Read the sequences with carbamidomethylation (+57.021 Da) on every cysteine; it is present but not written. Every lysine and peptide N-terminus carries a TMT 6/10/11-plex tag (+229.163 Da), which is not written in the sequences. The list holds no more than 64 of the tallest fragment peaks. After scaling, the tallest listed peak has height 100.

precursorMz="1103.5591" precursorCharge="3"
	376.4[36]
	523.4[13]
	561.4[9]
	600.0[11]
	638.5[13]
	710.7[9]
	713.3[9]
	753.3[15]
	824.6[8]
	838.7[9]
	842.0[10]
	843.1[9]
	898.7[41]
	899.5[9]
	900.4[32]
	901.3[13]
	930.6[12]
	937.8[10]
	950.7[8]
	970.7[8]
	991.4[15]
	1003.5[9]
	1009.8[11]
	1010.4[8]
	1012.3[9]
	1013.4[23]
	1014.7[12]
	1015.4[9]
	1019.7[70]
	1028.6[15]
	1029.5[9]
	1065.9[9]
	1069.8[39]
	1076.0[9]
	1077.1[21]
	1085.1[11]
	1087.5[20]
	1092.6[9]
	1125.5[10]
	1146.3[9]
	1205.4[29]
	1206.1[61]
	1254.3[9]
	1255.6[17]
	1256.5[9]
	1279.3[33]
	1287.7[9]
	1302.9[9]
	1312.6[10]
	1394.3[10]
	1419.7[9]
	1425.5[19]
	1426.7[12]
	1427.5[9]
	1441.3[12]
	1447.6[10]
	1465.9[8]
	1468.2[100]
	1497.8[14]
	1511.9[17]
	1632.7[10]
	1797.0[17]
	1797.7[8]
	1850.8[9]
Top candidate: FMGGGGESCSLIAEGLSTALQLFDDFK [90%]
Monoisotopic mass: 3307.6510 Da; Precursor error: +1.3 ppm; Share of listed intensity explained: 24%; Protein match: Mediator of RNA polymerase II transcription subunit 25 (MED25, Q71SY5); Protein positions: 103-129; Observed mass: 3307.655 Da; Stretches of unproven order: F1-L11, A13-G15, S17-Q21
Ion assignments: y1 376.4, y2 523.4, y3 638.5, y4 753.3, b15 2+ 842.0, b16 2+ 898.7, y5 900.4, y5 isotope 901.3, y6 1013.4, b22 2+ 1205.4, b11 1312.6, b12 1425.5

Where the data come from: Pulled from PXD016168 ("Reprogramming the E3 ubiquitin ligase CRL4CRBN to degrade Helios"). The origin of the sample is Homo sapiens. The sample: run type: fraction series; strain: Jurkat; material: cells; health: T-cell acute lymphoblastic leukemia cell line; time: 4 hours; tmt channels: vehicle (DMSO) x3, ALV1 1 µM, ALV2 1 µM; fraction: 3. For digestion, trypsin was used. MS2 spectra: CID, acquired on Orbitrap Fusion Lumos. The fragment scans are low resolution (about ±0.5 m/z).